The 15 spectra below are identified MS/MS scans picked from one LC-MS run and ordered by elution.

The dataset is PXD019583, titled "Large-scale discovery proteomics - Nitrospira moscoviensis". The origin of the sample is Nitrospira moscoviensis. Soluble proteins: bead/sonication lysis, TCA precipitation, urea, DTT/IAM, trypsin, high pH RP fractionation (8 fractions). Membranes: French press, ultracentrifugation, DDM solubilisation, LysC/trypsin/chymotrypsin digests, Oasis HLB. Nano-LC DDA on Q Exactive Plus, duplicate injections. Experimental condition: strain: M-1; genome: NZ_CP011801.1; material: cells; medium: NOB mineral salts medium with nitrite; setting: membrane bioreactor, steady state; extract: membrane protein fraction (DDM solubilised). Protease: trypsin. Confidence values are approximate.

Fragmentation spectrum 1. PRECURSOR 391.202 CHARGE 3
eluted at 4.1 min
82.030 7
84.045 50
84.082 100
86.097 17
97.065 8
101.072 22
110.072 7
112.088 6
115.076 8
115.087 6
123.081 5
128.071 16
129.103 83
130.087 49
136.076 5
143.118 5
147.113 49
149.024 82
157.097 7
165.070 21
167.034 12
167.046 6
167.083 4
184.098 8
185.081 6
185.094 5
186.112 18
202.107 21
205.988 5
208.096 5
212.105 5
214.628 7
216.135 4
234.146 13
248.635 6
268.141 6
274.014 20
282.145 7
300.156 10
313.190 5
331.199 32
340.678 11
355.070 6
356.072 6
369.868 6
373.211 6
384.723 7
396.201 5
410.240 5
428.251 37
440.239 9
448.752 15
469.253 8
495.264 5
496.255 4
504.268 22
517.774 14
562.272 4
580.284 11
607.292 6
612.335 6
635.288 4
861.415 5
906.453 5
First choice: M(ox)QQRPSPPSK (almost certain)
Formula: C48H82N16O16S
Bonds covered: 7 of 9
Source protein: Putative Tol-Pal system protein YbgF (Modular protein) (NITMOv2_3694, A0A0K2GGL8)
Species: Nitrospira moscoviensis
Order taken from the database: M1-Q2, P5-S6
Annotation: y1 = 147.11, y2 = 234.15, y3 = 331.20, y4 = 428.25, y4^2 = 214.63, y6 = 612.34, y7^2 = 384.72, y8^2 = 448.75, y1-H2O = 129.10, y1-NH3 = 130.09, y2-H2O = 216.14, y3-H2O = 313.19, y3-H2O^2 = 157.10, y4-H2O = 410.24, y8-NH3^2 = 440.24, y9-NH3^2 = 504.27, b2-CH4SO = 212.11, precursor-CH4SO^3 = 369.87, int(PSP) = 282.15, int(QRPS) = 469.25, Q-NH3 immonium = 84.05, K-NH3 immonium = 84.08, Q immonium = 101.07, R-NH3 immonium = 112.09

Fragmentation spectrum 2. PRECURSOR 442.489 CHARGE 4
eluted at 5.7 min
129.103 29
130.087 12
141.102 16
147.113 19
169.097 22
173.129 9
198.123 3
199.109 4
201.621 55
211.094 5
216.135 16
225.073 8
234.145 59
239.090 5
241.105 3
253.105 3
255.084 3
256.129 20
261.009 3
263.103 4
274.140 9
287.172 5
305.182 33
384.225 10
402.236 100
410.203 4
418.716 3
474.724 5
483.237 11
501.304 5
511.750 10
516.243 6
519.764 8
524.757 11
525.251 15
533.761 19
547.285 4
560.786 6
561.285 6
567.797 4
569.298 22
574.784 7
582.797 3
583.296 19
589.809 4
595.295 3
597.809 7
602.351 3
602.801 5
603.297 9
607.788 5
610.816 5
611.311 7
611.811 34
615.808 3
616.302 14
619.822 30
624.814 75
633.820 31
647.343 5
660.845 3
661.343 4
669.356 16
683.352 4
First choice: NGSQRRHETVTVPASK (almost certain)
Formula: C72H123N27O25
Bonds covered: 9 of 15
Source protein: Small ribosomal subunit protein uS8 (rpsH, A0A0K2G9M0)
Species: Nitrospira moscoviensis
Order taken from the database: N1-H7
Annotation: y1 = 147.11, y2 = 234.15, y3 = 305.18, y4 = 402.24, y4^2 = 201.62, y5 = 501.30, y6 = 602.35, b7^2 = 418.72, b8^2 = 483.24, b9^2 = 533.76, b10^2 = 583.30, b11^2 = 633.82, b12^2 = 683.35, y1-H2O = 129.10, y1-NH3 = 130.09, y2-H2O = 216.14, y3-H2O = 287.17, y4-H2O = 384.23, b5-H2O = 525.25, b7-NH3^2 = 410.20, b8-NH3^2 = 474.72, b9-H2O^2 = 524.76, b10-NH3^2 = 574.78, b11-H2O^2 = 624.81, int(PA-CO) = 141.10, int(PA) = 169.10, int(PAS) = 256.13

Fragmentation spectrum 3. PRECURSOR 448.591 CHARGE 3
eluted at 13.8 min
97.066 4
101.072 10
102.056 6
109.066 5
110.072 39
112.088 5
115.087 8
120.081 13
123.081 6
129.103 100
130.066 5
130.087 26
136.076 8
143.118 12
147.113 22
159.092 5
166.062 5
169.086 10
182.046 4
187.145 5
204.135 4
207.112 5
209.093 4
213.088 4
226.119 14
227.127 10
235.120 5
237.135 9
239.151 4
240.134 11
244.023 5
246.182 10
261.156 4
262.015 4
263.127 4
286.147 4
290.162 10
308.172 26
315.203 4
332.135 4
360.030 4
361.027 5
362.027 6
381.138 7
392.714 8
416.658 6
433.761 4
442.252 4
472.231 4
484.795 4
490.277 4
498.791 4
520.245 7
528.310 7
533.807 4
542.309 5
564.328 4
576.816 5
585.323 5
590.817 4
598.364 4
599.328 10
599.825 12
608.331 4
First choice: REWVGRVLSNK (almost certain)
Formula: C59H98N20O16
Bonds covered: 7 of 10
Source protein: Small ribosomal subunit protein uS17 (rpsQ, A0A0K2G9L5)
Species: Nitrospira moscoviensis
Order taken from the database: R1-E2, V4-R6
Annotation: y1 = 147.11, y2 = 261.16, b2 = 286.15, b3 = 472.23, b6^2 = 392.71, b7^2 = 442.25, b8^2 = 498.79, b9^2 = 542.31, b10^2 = 599.33, y1-H2O = 129.10, y1-NH3 = 130.09, y10-H2O^2 = 585.32, b8-NH3^2 = 490.28, b10-NH3^2 = 590.82, E immonium = 102.06, R-NH3 immonium = 112.09, W immonium = 159.09, b10^2 M+1 = 599.83

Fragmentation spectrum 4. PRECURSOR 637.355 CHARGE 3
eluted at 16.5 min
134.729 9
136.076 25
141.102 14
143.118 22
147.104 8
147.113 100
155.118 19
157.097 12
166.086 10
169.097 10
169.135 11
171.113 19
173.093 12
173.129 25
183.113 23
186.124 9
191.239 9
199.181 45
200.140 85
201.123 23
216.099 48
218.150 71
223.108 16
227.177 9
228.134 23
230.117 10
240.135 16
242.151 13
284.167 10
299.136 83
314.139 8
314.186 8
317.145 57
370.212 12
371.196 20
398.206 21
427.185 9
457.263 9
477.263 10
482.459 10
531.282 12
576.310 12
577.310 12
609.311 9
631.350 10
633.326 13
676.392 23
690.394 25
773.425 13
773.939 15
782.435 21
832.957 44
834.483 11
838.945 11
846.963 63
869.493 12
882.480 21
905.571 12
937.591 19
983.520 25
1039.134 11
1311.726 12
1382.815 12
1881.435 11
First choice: VAEAERRLQVGGLPSEAK (highly likely)
Formula: C81H140N26O27
Bonds covered: 6 of 17
Source protein: ATP synthase epsilon chain (atpC, A0A0K2G708)
Species: Nitrospira moscoviensis
Order taken from the database: V1-A2, E3-A4, E5-L13, P14-S15
Annotation: y1 = 147.11, y2 = 218.15, y5 = 531.28, b2 = 171.11, b4 = 371.20, b13^2 = 690.39, b15^2 = 782.44, b16^2 = 846.96, b17^2 = 882.48, y2-H2O = 200.14, y2-NH3 = 201.12, b7-NH3^2 = 398.21, b15-H2O^2 = 773.43, a2 = 143.12, precursor-H2O^3 = 631.35, int(GGL) = 228.13, int(PSE) = 314.14

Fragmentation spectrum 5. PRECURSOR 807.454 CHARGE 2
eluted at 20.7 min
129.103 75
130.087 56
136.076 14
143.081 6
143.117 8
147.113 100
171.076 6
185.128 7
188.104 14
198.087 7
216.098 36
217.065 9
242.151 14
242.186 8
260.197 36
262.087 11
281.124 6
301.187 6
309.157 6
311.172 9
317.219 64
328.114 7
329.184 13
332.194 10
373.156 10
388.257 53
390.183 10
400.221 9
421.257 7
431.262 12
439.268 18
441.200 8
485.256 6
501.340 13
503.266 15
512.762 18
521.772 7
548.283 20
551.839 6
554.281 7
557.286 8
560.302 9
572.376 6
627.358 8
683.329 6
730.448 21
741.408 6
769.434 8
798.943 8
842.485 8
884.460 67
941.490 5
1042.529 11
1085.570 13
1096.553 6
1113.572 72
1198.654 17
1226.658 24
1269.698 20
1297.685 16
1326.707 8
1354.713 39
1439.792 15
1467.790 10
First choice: NTLAARAADGTALAGLK (almost certain)
Formula: C68H120N22O23
Bonds covered: 13 of 16
Source protein: Multifunctional fusion protein (rplJL, A0A0K2G9H7)
Species: Nitrospira moscoviensis
Order taken from the database: N1-T2, A5-R6
Annotation: y1 = 147.11, y2 = 260.20, y3 = 317.22, y4 = 388.26, y5 = 501.34, y6 = 572.38, y8 = 730.45, b2 = 216.10, b3 = 329.18, b4 = 400.22, b6 = 627.36, b8 = 769.43, b9 = 884.46, b10 = 941.49, b11 = 1042.53, b11^2 = 521.77, b12 = 1113.57, b12^2 = 557.29, b13 = 1226.66, b14 = 1297.69, b15 = 1354.71, b16 = 1467.79, y1-H2O = 129.10, y1-NH3 = 130.09, y2-H2O = 242.19, b2-H2O = 198.09, b3-H2O = 311.17, b11-H2O^2 = 512.76, b12-NH3 = 1096.55, b12-H2O^2 = 548.28, a2 = 188.10, a3 = 301.19, a12 = 1085.57, a13 = 1198.65, a14 = 1269.70, a15 = 1326.71, a16 = 1439.79, precursor-NH3^2 = 798.94, int(AA) = 143.08, int(LA) = 185.13, int(LAG) = 242.15

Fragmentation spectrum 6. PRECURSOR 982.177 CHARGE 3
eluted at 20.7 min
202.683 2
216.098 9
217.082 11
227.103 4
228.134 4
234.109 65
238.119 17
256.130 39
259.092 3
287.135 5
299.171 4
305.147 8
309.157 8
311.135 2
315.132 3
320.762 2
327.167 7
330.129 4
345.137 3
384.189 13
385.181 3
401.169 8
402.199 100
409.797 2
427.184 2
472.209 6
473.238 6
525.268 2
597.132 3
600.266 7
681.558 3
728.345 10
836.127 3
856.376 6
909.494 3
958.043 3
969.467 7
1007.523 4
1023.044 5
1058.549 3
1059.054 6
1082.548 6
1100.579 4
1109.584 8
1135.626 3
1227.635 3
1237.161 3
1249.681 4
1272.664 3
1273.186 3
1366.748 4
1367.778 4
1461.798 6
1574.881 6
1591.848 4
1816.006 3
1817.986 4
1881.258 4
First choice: AAEEAQQQLIKRPQPEINATPASAPASQ (almost certain)
Formula: C125H206N38O44
Bonds covered: 16 of 27
Source protein: Lipoprotein SmpA/OmlA domain-containing protein (NITMOv2_4555, A0A0K2GJA1)
Species: Nitrospira moscoviensis
Order taken from the database: A1-E4, K11-R12, P13-Q14, P15-E16, I17-N18, P21-S23, S27-Q28
Annotation: y2 = 234.11, y3 = 305.15, y4 = 402.20, y5 = 473.24, y8 = 728.35, y23^2 = 1237.16, y24^2 = 1272.66, b4 = 401.17, b5 = 472.21, b6 = 600.27, b8 = 856.38, b9 = 969.47, b10 = 1082.55, b12 = 1366.75, b14 = 1591.85, b16 = 1817.99, b16^2 = 909.49, b18^2 = 1023.04, b19^2 = 1058.55, y2-H2O = 216.10, y2-NH3 = 217.08, y3-H2O = 287.14, y4-H2O = 384.19, b20-NH3^2 = 1100.58, b23-H2O^2 = 1227.64, int(PE) = 227.10, int(IN) = 228.13, int(PAS-H2O) = 238.12, int(PAS) = 256.13, int(EE) = 259.09, int(INA) = 299.17, int(PASA) = 327.17, int(AEE) = 330.13, int(QQQ) = 385.18, int(PEINA) = 525.27, b19^2 M+1 = 1059.05

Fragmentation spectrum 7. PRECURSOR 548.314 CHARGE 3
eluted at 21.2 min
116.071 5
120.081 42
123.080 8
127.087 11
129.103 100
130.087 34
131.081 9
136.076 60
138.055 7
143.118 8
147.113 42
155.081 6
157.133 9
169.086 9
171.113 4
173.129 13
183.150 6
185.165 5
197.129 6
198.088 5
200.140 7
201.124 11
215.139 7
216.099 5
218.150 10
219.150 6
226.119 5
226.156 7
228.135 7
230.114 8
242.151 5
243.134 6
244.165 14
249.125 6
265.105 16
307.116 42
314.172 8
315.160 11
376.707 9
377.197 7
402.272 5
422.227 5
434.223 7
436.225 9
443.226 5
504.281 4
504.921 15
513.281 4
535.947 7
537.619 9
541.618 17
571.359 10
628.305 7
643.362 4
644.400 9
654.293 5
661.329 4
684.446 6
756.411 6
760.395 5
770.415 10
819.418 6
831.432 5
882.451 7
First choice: TVRTILQAVERGGDK (almost certain)
Formula: C69H123N23O23
Bonds covered: 7 of 14
Source protein: Histidinol dehydrogenase (hisD, A0A0K2G8J1)
Species: Nitrospira moscoviensis
Order taken from the database: T1-V2, R3-I5, E10-D14
Annotation: y1 = 147.11, y6 = 661.33, y7 = 760.40, y8 = 831.43, b2 = 201.12, b5 = 571.36, b6 = 684.45, y1-H2O = 129.10, y1-NH3 = 130.09, a2 = 173.13

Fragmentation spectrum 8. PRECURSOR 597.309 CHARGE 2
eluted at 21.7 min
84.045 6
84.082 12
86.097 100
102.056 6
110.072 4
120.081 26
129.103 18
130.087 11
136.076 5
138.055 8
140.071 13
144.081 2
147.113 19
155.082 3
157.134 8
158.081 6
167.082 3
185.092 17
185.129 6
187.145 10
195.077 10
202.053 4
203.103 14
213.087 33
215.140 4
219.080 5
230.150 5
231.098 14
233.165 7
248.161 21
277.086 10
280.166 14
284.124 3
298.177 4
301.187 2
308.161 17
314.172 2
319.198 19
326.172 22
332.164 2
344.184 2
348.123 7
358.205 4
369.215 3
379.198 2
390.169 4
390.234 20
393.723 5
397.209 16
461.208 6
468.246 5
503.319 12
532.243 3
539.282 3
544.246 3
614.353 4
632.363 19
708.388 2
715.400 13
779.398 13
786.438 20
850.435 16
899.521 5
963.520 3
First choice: ETLAM(ox)ELAATK (almost certain)
Formula: C50H88N12O19S
Bonds covered: 9 of 10
Source protein: Putative Outer membrane protein, OmpA/MotB family (NITMOv2_0198, A0A0K2G6R5)
Species: Nitrospira moscoviensis
Order taken from the database: E1-T2
Annotation: y1 = 147.11, y2 = 248.16, y3 = 319.20, y4 = 390.23, y5 = 503.32, y6 = 632.36, y7 = 779.40, y8 = 850.44, y9 = 963.52, b2 = 231.10, b3 = 344.18, y1-H2O = 129.10, y1-NH3 = 130.09, y2-H2O = 230.15, y3-H2O = 301.19, y6-H2O = 614.35, y7-CH4SO = 715.40, y8-CH4SO = 786.44, y9-CH4SO = 899.52, b2-H2O = 213.09, b3-H2O = 326.17, b4-H2O = 397.21, b5-H2O = 544.25, a1 = 102.06, a2 = 203.10, int(LA-CO) = 157.13, int(LA) = 185.13, int(TL-CO) = 187.15, int(TL) = 215.14, int(AM(ox)) = 219.08, int(M(ox)E) = 277.09, int(ELA) = 314.17, int(LAM(ox)) = 332.16, int(AM(ox)E) = 348.12, int(M(ox)EL) = 390.17, int(LAM(ox)E) = 461.21, E-H2O immonium = 84.05, K-NH3 immonium = 84.08, L/I immonium = 86.10

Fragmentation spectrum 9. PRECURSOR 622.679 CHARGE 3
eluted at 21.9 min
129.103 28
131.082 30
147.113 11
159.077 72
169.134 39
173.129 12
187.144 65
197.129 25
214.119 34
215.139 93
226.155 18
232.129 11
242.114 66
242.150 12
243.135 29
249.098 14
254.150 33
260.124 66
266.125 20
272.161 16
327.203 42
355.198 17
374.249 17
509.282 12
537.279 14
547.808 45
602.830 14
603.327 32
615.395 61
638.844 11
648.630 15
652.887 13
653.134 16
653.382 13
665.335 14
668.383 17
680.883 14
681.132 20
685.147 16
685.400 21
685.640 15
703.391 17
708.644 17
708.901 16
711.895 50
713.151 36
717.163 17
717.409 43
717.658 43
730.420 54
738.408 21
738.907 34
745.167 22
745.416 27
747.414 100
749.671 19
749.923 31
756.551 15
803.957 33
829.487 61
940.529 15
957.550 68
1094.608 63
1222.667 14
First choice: TGTIASLQHQVDQLRAK (almost certain)
Formula: C79H136N26O26
Bonds covered: 13 of 16
Source protein: Putative Murein lipoprotein (Modular protein) (NITMOv2_2049, A0A0K2GBY7)
Species: Nitrospira moscoviensis
Order taken from the database: T1-G2, Q13-L14, R15-A16
Annotation: y1 = 147.11, y3 = 374.25, y5 = 615.40, y6 = 730.42, y7 = 829.49, y8 = 957.55, y9 = 1094.61, y9^2 = 547.81, y10 = 1222.67, y11^2 = 668.38, y12^2 = 711.90, y13^2 = 747.41, y14^2 = 803.96, b2 = 159.08, b3 = 260.12, y1-H2O = 129.10, y8-NH3 = 940.53, y10-H2O^2 = 602.83, y10-NH3^2 = 603.33, y13-H2O^2 = 738.41, y13-NH3^2 = 738.91, b3-H2O = 242.11, b4-H2O = 355.20, a2 = 131.08, a3 = 232.13, int(TI-CO) = 187.14, int(TI-H2O) = 197.13, int(TI) = 215.14, int(LQ) = 242.15, int(GTI-H2O) = 254.15, int(QH) = 266.13, int(GTI) = 272.16

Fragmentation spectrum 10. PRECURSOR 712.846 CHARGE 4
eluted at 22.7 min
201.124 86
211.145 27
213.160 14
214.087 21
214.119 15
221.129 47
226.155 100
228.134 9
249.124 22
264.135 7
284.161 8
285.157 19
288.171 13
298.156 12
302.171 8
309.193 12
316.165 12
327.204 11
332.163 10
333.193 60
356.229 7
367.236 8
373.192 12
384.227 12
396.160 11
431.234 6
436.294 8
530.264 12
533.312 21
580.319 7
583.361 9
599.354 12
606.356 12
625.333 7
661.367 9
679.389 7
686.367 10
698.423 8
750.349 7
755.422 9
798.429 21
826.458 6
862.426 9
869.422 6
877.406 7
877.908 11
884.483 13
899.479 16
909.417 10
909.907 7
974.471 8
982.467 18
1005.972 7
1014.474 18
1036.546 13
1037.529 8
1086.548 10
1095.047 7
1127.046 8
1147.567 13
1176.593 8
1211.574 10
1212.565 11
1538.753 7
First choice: TVTFM(ox)PKPIFGDNGSGM(ox)HTHQSIWK (highly likely)
Formula: C127H190N34O37S2
Bonds covered: 11 of 24
Source protein: Glutamine synthetase (glnA, A0A0K2G9R8)
Species: Nitrospira moscoviensis
Order taken from the database: T1-V2, F4-M5, P6-K7, P8-I9, F10-M17, S22-I23, W24-K25
Annotation: y2 = 333.19, y4 = 533.31, y5 = 661.37, y6 = 798.43, y7 = 899.48, y8 = 1036.55, y16^2 = 909.42, y18^2 = 1014.47, y20^2 = 1127.05, b2 = 201.12, b3 = 302.17, y2-NH3 = 316.17, y10-CH4SO = 1176.59, y16-CH4SO^2 = 877.41, y18-NH3^2 = 1005.97, y20-CH4SO^2 = 1095.05, b3-H2O = 284.16, b4-H2O = 431.23, int(M(ox)PK) = 373.19, int(TFM(ox)) = 396.16, int(PKPI) = 436.29, int(PIFGD) = 530.26, int(PKPIF) = 583.36, y16-CH4SO^2 M+1 = 877.91

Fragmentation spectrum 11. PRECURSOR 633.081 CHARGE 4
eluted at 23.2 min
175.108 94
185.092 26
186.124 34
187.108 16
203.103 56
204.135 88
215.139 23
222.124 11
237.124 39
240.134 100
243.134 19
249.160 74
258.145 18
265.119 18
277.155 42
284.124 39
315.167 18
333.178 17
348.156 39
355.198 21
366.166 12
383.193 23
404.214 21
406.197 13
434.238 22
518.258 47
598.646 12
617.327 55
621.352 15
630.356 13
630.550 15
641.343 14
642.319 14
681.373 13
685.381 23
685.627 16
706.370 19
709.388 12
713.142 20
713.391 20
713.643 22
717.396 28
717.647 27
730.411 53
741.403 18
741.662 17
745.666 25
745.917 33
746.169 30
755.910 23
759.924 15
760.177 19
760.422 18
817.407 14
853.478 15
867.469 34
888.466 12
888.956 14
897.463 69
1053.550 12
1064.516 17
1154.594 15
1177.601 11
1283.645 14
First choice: TTYLEKPADVKETWHLVNAEGK (almost certain)
Formula: C114H177N29O36
Bonds covered: 16 of 21
Source protein: Large ribosomal subunit protein uL13 (rplM, A0A0K2GC42)
Species: Nitrospira moscoviensis
Order taken from the database: L4-E5, P7-D9, G21-K22
Annotation: y2 = 204.14, y3 = 333.18, y4 = 404.21, y5 = 518.26, y6 = 617.33, y7 = 730.41, y8 = 867.47, y8^2 = 434.24, y9 = 1053.55, y10 = 1154.59, y11 = 1283.65, y11^2 = 642.32, y12^2 = 706.37, y13^2 = 755.91, y16^2 = 897.46, y16^3 = 598.65, y17^3 = 641.34, b2 = 203.10, b3 = 366.17, y2-H2O = 186.12, y2-NH3 = 187.11, y3-H2O = 315.17, y16-H2O^2 = 888.47, y16-NH3^2 = 888.96, b2-H2O = 185.09, b3-H2O = 348.16, a2 = 175.11, int(LE-CO) = 215.14, int(TY-CO) = 237.12, int(EK-H2O) = 240.13, int(LE) = 243.13, int(YL-CO) = 249.16, int(EK) = 258.15, int(TY) = 265.12, int(YL) = 277.16, int(PAD) = 284.12, int(EKP) = 355.20, int(PADV) = 383.19, int(YLE) = 406.20

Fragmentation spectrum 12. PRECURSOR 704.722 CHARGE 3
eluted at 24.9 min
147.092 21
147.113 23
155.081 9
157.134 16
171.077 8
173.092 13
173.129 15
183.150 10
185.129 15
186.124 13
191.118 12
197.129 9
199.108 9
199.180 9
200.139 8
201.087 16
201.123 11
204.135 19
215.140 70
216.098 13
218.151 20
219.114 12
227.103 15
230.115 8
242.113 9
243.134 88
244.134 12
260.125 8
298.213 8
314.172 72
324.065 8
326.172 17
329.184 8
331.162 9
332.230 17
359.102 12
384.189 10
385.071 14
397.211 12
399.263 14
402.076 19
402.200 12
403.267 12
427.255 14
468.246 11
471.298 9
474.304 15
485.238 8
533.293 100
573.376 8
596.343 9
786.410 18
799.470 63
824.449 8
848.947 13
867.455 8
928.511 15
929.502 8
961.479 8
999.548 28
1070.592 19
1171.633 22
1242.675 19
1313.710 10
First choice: LEALLTSAAATAAEPEVAAKGK (almost certain)
Formula: C92H158N24O32
Bonds covered: 15 of 21
Source protein: Large ribosomal subunit protein bL25 (rplY, A0A0K2G7Z5)
Species: Nitrospira moscoviensis
Order taken from the database: L1-E2, L5-A9, P15-E16
Annotation: y1 = 147.11, y2 = 204.14, y3 = 332.23, y4 = 403.27, y5 = 474.30, y6 = 573.38, y9 = 928.51, y10 = 999.55, y11 = 1070.59, y12 = 1171.63, y13 = 1242.68, b2 = 243.13, b3 = 314.17, b4 = 427.26, b14 = 1313.71, y2-H2O = 186.12, a2 = 215.14, a4 = 399.26, int(AT-H2O) = 155.08, int(AL-CO) = 157.13, int(AT) = 173.09, int(AL) = 185.13, int(EP-CO) = 199.11, int(AK) = 200.14, int(EA) = 201.09, int(EP) = 227.10, int(SAA) = 230.12, int(TSA-H2O) = 242.11, int(TSA) = 260.13, int(ALL) = 298.21, int(PEV) = 326.17, int(TSAA) = 331.16, int(PEVA) = 397.21, int(PEVAA) = 468.25, int(PEVAAK) = 596.34

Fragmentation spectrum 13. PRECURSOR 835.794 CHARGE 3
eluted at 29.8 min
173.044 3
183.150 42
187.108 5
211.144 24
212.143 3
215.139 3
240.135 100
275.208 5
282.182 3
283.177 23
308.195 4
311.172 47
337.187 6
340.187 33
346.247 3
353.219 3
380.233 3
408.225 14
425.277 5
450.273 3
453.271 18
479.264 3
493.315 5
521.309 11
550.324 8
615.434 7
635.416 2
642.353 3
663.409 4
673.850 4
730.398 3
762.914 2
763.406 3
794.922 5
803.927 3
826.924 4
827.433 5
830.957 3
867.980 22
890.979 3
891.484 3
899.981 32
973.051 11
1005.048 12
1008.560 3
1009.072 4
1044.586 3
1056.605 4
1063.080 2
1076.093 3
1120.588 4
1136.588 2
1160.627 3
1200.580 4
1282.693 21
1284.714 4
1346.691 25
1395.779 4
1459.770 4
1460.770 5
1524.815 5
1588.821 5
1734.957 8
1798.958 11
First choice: SVPAAAPIPIELPEGM(ox)WDRIAKK (almost certain)
Formula: C114H185N29O32S
Bonds covered: 11 of 22
Source protein: DUF2934 domain-containing protein (NITMOv2_3827, A0A0K2GGZ9)
Species: Nitrospira moscoviensis
Order taken from the database: S1-V2, P3-A4, P7-I8, P9-I10, P13-E14, G15-D18, R19-I20
Annotation: y2 = 275.21, y3 = 346.25, y5 = 615.43, y9 = 1120.59, y11 = 1346.69, y11^2 = 673.85, y12 = 1459.77, y12^2 = 730.40, y13 = 1588.82, y13^2 = 794.92, y15 = 1798.96, y15^2 = 899.98, y17^2 = 1005.05, y19^2 = 1076.09, b2 = 187.11, y9-CH4SO = 1056.61, y11-CH4SO = 1282.69, y12-CH4SO = 1395.78, y13-CH4SO = 1524.82, y13-CH4SO^2 = 762.91, y15-CH4SO = 1734.96, y15-CH4SO^2 = 867.98, y15-H2O^2 = 890.98, y15-NH3^2 = 891.48, y17-CH4SO^2 = 973.05, b4-H2O = 337.19, b5-H2O = 408.23, b6-H2O = 479.26, int(PAA) = 240.14, int(API) = 282.18, int(PAAA) = 311.17, int(PIE) = 340.19, int(AAPI) = 353.22, int(IPIE) = 453.27, int(PAAAPI) = 521.31, int(PIPIE) = 550.32, int(PIPIEL) = 663.41, y12 M+1 = 1460.77

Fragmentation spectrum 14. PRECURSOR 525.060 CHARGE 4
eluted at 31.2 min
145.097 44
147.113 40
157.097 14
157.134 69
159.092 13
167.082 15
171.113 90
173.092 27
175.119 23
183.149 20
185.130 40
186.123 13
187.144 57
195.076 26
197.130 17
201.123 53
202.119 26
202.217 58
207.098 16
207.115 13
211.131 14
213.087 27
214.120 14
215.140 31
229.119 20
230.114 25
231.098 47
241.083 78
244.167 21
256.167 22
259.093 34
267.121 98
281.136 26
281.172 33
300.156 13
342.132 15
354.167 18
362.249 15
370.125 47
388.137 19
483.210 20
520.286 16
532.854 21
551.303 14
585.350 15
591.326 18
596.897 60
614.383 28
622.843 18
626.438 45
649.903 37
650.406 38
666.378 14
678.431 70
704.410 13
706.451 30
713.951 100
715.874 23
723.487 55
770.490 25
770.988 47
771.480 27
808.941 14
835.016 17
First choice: AVEEELAYSLRLPPLLRK (almost certain)
Formula: C96H161N25O27
Bonds covered: 10 of 17
Source protein: Polymerase nucleotidyl transferase domain-containing protein (NITMOv2_1696, A0A0K2GAX1)
Species: Nitrospira moscoviensis
Order taken from the database: A1-V2, S9-L12, P14-R17
Annotation: y1 = 147.11, y5 = 626.44, y6 = 723.49, y6^2 = 362.25, y10^2 = 596.90, y11^2 = 678.43, y12^2 = 713.95, y13^2 = 770.49, y14^2 = 835.02, b2 = 171.11, b3 = 300.16, y6-NH3 = 706.45, int(EEE-H2O) = 370.13, int(EEE) = 388.14, int(YSLR) = 520.29

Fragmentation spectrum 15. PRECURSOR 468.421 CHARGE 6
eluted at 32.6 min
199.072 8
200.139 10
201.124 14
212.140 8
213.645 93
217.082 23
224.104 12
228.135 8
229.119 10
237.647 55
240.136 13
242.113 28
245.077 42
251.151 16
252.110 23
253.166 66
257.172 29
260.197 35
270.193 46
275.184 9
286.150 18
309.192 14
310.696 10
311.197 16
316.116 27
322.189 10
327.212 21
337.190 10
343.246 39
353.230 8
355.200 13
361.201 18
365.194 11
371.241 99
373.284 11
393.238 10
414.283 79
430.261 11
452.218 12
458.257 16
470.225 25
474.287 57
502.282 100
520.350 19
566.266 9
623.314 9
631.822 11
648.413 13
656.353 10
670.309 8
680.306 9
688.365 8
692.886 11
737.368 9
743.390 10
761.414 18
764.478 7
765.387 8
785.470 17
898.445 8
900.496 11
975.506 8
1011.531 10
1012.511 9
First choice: IRTMPGSLDEALHNLEKDHQFLLK (almost certain)
Formula: C124H201N35O37S
Bonds covered: 14 of 23
Source protein: Glutamine synthetase (glnA, A0A0K2G9R8)
Species: Nitrospira moscoviensis
Order taken from the database: I1-R2, P5-G6, D9-L12, N14-K17, L23-K24
Annotation: y2 = 260.20, y3 = 373.28, y4 = 520.35, y5 = 648.41, y6 = 785.47, y6^2 = 393.24, y7 = 900.50, y11^2 = 692.89, y12^2 = 761.41, y16^2 = 975.51, y17^3 = 688.37, b2 = 270.19, b3 = 371.24, b4 = 502.28, b6 = 656.35, b7 = 743.39, b2-NH3 = 253.17, b3-H2O = 353.23, a3 = 343.25, a4 = 474.29, int(PGS-H2O) = 224.10, int(PGS) = 242.11, int(DEA) = 316.12, int(ALH) = 322.19, int(PGSL) = 355.20, int(LHN) = 365.19, int(PGSLD) = 470.23